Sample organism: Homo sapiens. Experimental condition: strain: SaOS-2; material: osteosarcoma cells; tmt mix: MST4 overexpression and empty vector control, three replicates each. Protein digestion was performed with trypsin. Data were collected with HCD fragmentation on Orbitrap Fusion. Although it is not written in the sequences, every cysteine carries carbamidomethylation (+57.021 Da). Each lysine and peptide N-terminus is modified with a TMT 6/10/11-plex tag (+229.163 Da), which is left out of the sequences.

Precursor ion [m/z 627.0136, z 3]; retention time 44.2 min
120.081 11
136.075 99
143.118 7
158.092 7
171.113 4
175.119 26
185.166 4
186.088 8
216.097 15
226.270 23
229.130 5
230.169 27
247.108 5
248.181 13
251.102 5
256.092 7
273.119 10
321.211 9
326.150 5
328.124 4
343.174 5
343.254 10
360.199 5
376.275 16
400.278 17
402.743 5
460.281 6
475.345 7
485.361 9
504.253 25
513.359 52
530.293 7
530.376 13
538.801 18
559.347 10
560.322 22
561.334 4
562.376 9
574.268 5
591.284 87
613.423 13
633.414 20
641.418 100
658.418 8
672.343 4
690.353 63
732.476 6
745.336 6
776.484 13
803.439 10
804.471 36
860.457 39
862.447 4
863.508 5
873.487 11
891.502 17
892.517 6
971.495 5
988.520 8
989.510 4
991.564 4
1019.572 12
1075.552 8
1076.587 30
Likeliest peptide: LGLQYSQGLVSGSNAR
Confidence: almost certain, 99%
PTMs: only the fixed ones; Molecular formula: C78[13C]4H136N23[15N]O26; Cleavages seen: 13 of 15; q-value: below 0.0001; Protein's organism: Homo sapiens; Measured neutral mass: 1878.019 Da
Peak annotations:
120.081 11 none
136.075 99 imm. Y
143.118 7 int(GL-CO)
158.092 7 y1-NH3
171.113 4 int(GL)
175.119 26 y1
185.166 4 none
186.088 8 int(QG)
216.097 15 int(SQ)
226.270 23 none
229.130 5 y2-NH3
230.169 27 intact tag
247.108 5 none
248.181 13 none
251.102 5 int(YS)
256.092 7 none
273.119 10 int(SQG)
321.211 9 none
326.150 5 none
328.124 4 none
343.174 5 y3-NH3
343.254 10 b1
360.199 5 y3
376.275 16 none
400.278 17 b2
402.743 5 none
460.281 6 none
475.345 7 none
485.361 9 a3
504.253 25 y5
513.359 52 b3
530.293 7 none
530.376 13 none
538.801 18 none
559.347 10 none
560.322 22 none
561.334 4 none
562.376 9 none
574.268 5 none
591.284 87 y6
613.423 13 a4
633.414 20 none
641.418 100 b4
658.418 8 none
672.343 4 y7-H2O
690.353 63 y7
732.476 6 none
745.336 6 none
776.484 13 none
803.439 10 y8
804.471 36 none
860.457 39 y9
862.447 4 none
863.508 5 none
873.487 11 none
891.502 17 none
892.517 6 none
971.495 5 y10-NH3
988.520 8 y10
989.510 4 none
991.564 4 none
1019.572 12 b7
1075.552 8 y11
1076.587 30 b8